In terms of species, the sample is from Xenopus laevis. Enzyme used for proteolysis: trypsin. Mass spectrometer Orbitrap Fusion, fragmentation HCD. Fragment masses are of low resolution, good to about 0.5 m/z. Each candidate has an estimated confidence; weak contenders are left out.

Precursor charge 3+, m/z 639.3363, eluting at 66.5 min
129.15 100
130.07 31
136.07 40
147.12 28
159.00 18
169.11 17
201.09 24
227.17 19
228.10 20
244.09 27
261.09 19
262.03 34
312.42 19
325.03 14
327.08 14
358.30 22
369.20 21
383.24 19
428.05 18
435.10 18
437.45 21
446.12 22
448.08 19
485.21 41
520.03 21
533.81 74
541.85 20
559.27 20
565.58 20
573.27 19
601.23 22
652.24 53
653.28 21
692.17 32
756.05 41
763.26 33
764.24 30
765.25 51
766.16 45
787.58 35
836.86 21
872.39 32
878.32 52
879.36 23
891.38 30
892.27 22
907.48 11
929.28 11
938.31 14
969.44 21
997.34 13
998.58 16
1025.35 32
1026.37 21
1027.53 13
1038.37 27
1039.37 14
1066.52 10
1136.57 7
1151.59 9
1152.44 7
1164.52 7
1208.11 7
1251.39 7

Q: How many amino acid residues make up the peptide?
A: The peptide has 17 residues.

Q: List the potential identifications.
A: SRGFGFILFKDAESVDK (high)

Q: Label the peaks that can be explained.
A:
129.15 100 ?
130.07 31 ?
136.07 40 ?
147.12 28 y1
159.00 18 ?
169.11 17 ?
201.09 24 ?
227.17 19 ?
228.10 20 ?
244.09 27 b2
261.09 19 ?
262.03 34 y2
312.42 19 ?
325.03 14 ?
327.08 14 b6++
358.30 22 ?
369.20 21 ?
383.24 19 b7++
428.05 18 ?
435.10 18 ?
437.45 21 ?
446.12 22 y8++
448.08 19 y4 or b4
485.21 41 ?
520.03 21 y9++
533.81 74 ?
541.85 20 ?
559.27 20 y5-H2O
565.58 20 ?
573.27 19 ?
601.23 22 ?
652.24 53 b6
653.28 21 b6 isotope
692.17 32 ?
756.05 41 ?
763.26 33 y7
764.24 30 ?
765.25 51 b7
766.16 45 ?
787.58 35 ?
836.86 21 y15++
872.39 32 ?
878.32 52 b8
879.36 23 b8 isotope
891.38 30 y8
892.27 22 y8 isotope
907.48 11 ?
929.28 11 ?
938.31 14 ?
969.44 21 ?
997.34 13 ?
998.58 16 ?
1025.35 32 b9
1026.37 21 b9 isotope
1027.53 13 ?
1038.37 27 y9
1039.37 14 y9 isotope
1066.52 10 ?
1136.57 7 b10-NH3
1151.59 9 y10
1152.44 7 y10 isotope
1164.52 7 ?
1208.11 7 ?
1251.39 7 ?

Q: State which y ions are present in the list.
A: y1, y2, y7, y8, y9, y10 and y15.

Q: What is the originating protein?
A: Heterogeneous nuclear ribonucleoprotein A/B (hnrnpab.L, Q7ZYE9), residues 104 to 120; the same sequence is also encoded elsewhere (other genes: 2).

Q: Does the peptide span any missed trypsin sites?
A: Cleavage was missed after R2 and K10, for a total of 2.

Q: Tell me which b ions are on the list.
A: b2, b6, b7, b8 and b9.